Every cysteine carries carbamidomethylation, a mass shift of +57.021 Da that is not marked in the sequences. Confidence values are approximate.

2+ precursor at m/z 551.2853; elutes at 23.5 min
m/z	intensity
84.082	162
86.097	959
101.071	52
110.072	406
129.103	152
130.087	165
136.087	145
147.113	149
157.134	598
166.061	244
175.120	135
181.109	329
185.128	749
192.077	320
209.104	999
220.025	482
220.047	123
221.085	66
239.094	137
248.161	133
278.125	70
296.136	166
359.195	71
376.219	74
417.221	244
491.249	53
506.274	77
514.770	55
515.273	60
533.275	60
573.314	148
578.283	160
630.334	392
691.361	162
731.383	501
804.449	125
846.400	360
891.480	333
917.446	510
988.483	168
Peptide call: LAADTGK(+27.99)GGQR (high)
Modifications: formylation on K7
Chemical formula: C44H76N16O17
Calculated mass: 1100.5574 Da
Cleavages seen: 8 of 10
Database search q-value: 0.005
Taxon: Drosophila melanogaster
Marked peaks: 86.097 = immonium L/I; 101.071 = immonium Q; 157.134 = a2; 175.120 = y1; 185.128 = b2; 417.221 = y4; 573.314 = y5; 630.334 = y6; 731.383 = y7; 846.400 = y8; 917.446 = y9; 988.483 = y10

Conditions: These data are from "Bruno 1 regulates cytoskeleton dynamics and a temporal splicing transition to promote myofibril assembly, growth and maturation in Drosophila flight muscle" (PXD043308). The sample was sourced from Drosophila melanogaster. The sample: material: flight muscle. Protease for the digest: trypsin. The fragmentation method was HCD, and the measurements were made on Q Exactive HF.